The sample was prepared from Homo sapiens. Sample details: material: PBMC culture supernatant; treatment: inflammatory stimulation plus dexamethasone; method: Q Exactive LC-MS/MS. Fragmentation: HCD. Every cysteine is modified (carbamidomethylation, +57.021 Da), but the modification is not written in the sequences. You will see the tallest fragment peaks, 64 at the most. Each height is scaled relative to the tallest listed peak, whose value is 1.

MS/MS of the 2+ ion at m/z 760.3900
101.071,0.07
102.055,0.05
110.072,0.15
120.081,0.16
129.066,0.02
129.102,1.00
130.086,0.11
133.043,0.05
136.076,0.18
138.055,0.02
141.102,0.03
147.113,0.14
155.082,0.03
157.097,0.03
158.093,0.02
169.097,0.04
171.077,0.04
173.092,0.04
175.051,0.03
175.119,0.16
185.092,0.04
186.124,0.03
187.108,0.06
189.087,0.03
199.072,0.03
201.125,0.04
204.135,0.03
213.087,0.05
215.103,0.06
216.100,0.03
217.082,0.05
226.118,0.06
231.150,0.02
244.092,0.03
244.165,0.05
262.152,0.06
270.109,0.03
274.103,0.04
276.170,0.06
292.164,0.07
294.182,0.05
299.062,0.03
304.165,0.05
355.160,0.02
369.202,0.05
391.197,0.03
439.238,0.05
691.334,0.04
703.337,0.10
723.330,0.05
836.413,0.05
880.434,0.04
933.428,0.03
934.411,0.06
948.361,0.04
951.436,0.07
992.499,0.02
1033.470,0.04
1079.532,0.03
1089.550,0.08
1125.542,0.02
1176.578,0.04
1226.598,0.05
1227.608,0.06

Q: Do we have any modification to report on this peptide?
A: No.

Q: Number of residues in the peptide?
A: 12 residues.

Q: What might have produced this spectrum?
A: HRFKDLGEENFK
Confidence: 0.99

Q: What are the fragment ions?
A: 147.113 [y1] | 294.182 [y2] | 723.330 [y6] | 836.413 [y7] | 951.436 [y8] | 1079.532 [y9] | 1226.598 [b10] | 129.102 [y1-H2O] | 130.086 [y1-NH3] | 276.170 [y2-H2O] | 391.197 [y3-NH3] | 933.428 [y8-H2O] | 934.411 [y8-NH3] | 102.055 [Imm-E] | 110.072 [Imm-H] | 120.081 [Imm-F] | 1227.608 [b10 isotope]

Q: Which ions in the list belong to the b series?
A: b10.

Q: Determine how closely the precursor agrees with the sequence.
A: Calculation gives m/z 760.3862, hence an error of +4.9 ppm.

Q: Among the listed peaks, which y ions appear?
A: y1, y2, y6, y7, y8 and y9.

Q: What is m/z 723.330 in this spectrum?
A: The ion y6 gives the peak at m/z 723.330; it corresponds to the last 6 residues (GEENFK), charge 1+.